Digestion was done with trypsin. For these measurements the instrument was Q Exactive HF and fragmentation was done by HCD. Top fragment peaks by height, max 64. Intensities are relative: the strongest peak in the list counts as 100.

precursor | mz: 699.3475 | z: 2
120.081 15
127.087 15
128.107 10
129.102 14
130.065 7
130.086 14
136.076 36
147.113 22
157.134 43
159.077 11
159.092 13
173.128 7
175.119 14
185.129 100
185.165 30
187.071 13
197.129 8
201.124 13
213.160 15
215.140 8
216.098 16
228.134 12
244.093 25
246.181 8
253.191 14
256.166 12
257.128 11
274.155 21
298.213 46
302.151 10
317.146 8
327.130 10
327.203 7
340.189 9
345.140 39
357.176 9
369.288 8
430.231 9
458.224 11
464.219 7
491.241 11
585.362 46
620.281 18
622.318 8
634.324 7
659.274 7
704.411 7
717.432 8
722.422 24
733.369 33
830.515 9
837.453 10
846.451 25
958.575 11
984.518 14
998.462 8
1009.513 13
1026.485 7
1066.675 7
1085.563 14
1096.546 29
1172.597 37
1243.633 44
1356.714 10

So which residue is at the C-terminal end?
R = arginine.

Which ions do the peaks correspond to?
{"y1 +R": 175.12, "y4 +NMA": 491.24, "y5 +E": 620.28, "y6 +I": 733.37, "y7 +L": 846.45, "y8 +Y": 1009.51, "y9 +S": 1096.55, "y10++ +F": 622.32, "b2 +[Delta:H(2)C(2)]-QF": 302.15, "a1": 127.09, "a2": 274.16, "int IEN": 357.18, "imm(F)": 120.08, "imm(Y)": 136.08}

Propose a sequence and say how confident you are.
[Delta:H(2)C(2)]-QFSYLIENMAR
P(correct): 85%

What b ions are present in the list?
b2.

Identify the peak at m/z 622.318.
m/z: 622.318 | Ion: y10++ | Description: the last 10 residues (FSYLIENMAR), charge 2+

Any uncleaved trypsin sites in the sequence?
No missed sites.

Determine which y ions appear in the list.
y1, y4, y5, y6, y7, y8, y9 and y10.